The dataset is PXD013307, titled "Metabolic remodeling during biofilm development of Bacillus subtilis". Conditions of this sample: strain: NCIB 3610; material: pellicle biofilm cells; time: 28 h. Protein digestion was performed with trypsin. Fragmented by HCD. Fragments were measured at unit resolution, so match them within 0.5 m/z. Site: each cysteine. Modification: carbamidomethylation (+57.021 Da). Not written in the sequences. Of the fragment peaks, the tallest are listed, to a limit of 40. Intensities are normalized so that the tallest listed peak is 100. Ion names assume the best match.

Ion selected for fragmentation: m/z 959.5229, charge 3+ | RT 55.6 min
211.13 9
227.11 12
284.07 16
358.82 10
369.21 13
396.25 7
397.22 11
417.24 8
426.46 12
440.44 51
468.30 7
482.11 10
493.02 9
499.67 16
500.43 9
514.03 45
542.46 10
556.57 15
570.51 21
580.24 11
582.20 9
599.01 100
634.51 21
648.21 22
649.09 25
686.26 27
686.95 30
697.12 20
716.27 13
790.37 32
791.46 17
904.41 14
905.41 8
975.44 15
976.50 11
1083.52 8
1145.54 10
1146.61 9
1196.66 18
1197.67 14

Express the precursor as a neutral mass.
Take the m/z, subtract 1.00728, multiply what remains by 3, and you get 2875.547 Da.

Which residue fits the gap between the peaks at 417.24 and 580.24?
Spacing 163.00 -> tyrosine (Y), residue mass 163.06.

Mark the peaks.
417.24: y4, 580.24: y5, 790.37: y7, 904.41: y8, 975.44: y9, 1145.54: y11, 686.26: y13^2, 482.11: b4, 716.27: b6, 358.82: b6^2, 440.44: b7^2, 514.03: b8^2, 570.51: b9^2, 1196.66: b10, 599.01: b10^2, 648.21: b11^2, 697.12: b12^2, 1083.52: b20-H2O^2, 905.41: y8 13C, 976.50: y9 13C, 1146.61: y11 13C, 1197.67: b10 13C

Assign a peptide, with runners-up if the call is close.
1. PDIRPHYFIGVPIPEGIANPIYQAAK: almost certain